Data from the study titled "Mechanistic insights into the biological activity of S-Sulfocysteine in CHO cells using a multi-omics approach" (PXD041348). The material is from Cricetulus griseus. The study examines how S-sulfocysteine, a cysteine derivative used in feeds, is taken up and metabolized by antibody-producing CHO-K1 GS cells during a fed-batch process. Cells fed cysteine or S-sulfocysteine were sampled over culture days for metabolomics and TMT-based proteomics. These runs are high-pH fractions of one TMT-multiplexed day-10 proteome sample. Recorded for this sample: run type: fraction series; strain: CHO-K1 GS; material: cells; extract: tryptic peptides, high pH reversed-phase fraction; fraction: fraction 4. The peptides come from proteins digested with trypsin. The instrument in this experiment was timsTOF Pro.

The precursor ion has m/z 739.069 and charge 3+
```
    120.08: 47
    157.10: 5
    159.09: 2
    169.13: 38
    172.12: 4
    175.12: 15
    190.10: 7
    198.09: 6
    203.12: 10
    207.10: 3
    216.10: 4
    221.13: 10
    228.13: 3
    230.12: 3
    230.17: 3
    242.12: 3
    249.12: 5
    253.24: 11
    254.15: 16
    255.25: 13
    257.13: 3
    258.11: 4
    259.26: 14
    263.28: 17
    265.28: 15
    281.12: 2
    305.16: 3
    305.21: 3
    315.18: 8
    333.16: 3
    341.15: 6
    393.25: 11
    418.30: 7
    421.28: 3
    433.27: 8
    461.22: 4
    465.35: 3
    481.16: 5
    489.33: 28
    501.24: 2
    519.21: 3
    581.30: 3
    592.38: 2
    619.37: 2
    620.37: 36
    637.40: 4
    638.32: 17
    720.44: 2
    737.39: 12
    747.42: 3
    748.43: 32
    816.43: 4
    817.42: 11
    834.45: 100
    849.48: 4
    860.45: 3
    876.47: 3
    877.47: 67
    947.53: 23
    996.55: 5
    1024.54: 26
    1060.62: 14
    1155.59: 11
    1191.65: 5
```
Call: (+304.21)-LAMQEFMILPVGASTFR
Est. probability: 0.99
Share of listed intensity explained: 69%
Fragment ions: 120.08 -> imm(F), 175.12 -> y1, 198.09 -> internal-GAS-H2O, 216.10 -> internal-GAS, 228.13 -> internal-VGA, 230.12 -> internal-QE-CO, 254.15 -> internal-PVG, 258.11 -> internal-QE, 305.16 -> y2-NH3, 305.21 -> intact tag, 418.30 -> b1, 489.33 -> b2, 581.30 -> y5, 592.38 -> a3, 620.37 -> b3, 638.32 -> y6, 720.44 -> a4, 737.39 -> y7, 748.43 -> b4, 816.43 -> y8-H2O, 817.42 -> y8-NH3, 834.45 -> y8, 849.48 -> a5, 860.45 -> b5-NH3, 877.47 -> b5, 947.53 -> y9, 996.55 -> a6, 1024.54 -> b6, 1060.62 -> y10, 1155.59 -> b7, 1191.65 -> y11